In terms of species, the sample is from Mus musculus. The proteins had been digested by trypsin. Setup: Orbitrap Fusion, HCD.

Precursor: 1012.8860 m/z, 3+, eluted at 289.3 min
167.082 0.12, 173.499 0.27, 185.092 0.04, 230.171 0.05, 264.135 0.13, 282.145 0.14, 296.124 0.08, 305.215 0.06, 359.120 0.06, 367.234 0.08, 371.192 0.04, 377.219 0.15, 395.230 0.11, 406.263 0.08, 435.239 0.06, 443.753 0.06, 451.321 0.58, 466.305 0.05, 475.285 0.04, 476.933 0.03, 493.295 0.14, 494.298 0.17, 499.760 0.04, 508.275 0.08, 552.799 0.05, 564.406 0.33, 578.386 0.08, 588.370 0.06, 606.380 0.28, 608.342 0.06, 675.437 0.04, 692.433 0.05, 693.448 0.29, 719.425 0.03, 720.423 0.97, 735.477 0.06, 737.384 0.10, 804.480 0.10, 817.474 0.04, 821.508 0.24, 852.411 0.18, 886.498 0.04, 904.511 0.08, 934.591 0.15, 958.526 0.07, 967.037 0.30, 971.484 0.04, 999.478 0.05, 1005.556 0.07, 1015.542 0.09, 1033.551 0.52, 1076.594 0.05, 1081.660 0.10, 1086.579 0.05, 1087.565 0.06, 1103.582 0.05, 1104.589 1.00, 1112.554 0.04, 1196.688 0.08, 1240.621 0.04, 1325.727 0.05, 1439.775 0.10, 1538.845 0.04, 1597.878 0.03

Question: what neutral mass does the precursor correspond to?
Computed: 3035.636 Da. Method: (m/z − 1.00728) × 3.

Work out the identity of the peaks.
| m/z | ion |
|---|---|
| 1104.589 | b8 |
| 720.423 | b4 |
| 451.321 | y1 |
| 1033.551 | b7 |
| 564.406 | y2 |
| 967.037 | y14 2+ |
| 693.448 | y3 |
| 606.380 | b3 |
| 821.508 | y4 |
| 494.298 | int PPSIV |
| 934.591 | y5 |
| 493.295 | b2 |
| 282.145 | int PPS |
| 264.135 | int PPS-H2O |
| 167.082 | int PS-H2O |
| 395.230 | int PPSI |
| 804.480 | y4-NH3 |
| 1081.660 | y6 |
| 1439.775 | y9 |
| 1015.542 | b7-H2O |
| 1196.688 | y7 |
| 578.386 | a3 |
| 406.263 | b1 |
| 904.511 | b6 |
| 1005.556 | a7 |
| 958.526 | y14-NH3 2+ |
| 608.342 | int PPSIVN |
| 305.215 | whole tag |
| 1087.565 | b8-NH3 |
| 359.120 | int NED |
| 588.370 | b3-H2O |
| 692.433 | a4 |
| 1325.727 | y8 |
| 1076.594 | a8 |
| 1086.579 | b8-H2O |
| 1538.845 | y10 |
| 185.092 | int PS |
| 475.285 | b2-H2O |
| 675.437 | y3-H2O |
| 886.498 | b6-H2O |
| 817.474 | b5 |
| 371.192 | int LQE |
| 1597.878 | b13 |

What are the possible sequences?
[TMTpro]-TSINPSEAPPSIVNEDFLQELK[TMTpro]
Probability: 0.99

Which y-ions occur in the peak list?
y1, y2, y3, y4, y5, y6, y7, y8, y9, y10 and y14.

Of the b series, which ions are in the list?
b1, b2, b3, b4, b5, b6, b7, b8 and b13.

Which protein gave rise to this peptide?
Alkyldihydroxyacetonephosphate synthase, peroxisomal (Agps, Q8C0I1), residues 135 to 156.

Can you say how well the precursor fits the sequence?
We calculate m/z 1012.8844, so the error is +1.6 ppm.